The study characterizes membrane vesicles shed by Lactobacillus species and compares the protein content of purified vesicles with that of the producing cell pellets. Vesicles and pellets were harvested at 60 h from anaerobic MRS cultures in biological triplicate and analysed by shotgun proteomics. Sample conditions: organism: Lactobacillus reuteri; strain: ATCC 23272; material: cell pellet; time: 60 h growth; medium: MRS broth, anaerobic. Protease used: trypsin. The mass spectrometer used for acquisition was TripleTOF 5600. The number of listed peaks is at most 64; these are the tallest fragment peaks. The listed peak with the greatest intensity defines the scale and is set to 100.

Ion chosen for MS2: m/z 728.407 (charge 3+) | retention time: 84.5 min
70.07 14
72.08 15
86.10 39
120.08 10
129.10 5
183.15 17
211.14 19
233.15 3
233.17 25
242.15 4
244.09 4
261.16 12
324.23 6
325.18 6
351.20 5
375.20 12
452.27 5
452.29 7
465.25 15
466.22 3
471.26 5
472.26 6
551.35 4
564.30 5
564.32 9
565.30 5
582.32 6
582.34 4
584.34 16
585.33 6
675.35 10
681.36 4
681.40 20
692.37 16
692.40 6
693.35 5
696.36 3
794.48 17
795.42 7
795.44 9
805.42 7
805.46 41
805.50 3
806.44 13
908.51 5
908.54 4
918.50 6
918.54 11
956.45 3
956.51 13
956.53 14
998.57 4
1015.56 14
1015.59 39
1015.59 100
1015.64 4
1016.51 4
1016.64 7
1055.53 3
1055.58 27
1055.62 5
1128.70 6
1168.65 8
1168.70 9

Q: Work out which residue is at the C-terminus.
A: Lysine [K].

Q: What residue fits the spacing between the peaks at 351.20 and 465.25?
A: The separation is 114.05, consistent with asparagine (N) at residue mass 114.04.

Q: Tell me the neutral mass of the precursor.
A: That works out to 2182.199 Da: (m/z − 1.00728) × 3.

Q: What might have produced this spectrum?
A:
1) FINPIKDGAVLPIIQVNGFK | 99%

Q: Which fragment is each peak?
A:
immonium P: 70.07
immonium V: 72.08
immonium L/I: 86.10
immonium F: 120.08
y1-H2O: 129.10
int(PI-CO): 183.15
int(PI): 211.14
a2: 233.17
int(IQ): 242.15
int(DGA): 244.09
b2: 261.16
int(LPI): 324.23
y3: 351.20
b3: 375.20
int(PIIQ): 452.29
y4: 465.25
b4: 472.26
int(PIIQV): 551.35
y5: 564.32
int(PIKDGA): 582.32
b5: 585.33
y6-NH3: 675.35
b13-NH3++: 681.40
y6: 692.37
y7: 805.46
b17-NH3++: 908.51
y8: 918.54
b9: 956.53
y9-NH3: 998.57
y9: 1015.59
b10: 1055.58
y10: 1128.70
b11: 1168.65